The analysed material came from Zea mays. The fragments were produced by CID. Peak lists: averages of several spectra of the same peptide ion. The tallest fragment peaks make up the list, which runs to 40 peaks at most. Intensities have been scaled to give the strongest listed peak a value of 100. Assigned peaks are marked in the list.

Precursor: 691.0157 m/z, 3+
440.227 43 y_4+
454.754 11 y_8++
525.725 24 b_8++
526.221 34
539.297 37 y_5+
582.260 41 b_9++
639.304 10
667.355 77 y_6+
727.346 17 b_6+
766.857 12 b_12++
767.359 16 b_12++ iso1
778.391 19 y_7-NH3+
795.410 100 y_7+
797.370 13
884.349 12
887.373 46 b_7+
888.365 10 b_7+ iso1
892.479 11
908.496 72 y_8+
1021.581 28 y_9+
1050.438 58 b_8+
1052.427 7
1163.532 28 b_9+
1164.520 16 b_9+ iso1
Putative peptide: ARPEC(+57.02)LC(+57.02)YIIQQVHAGR (very strong, 99%)
Modifications: carbamidomethylation on C5 and carbamidomethylation on C7
Residues whose order the peaks leave open: A1-L6, H14-R17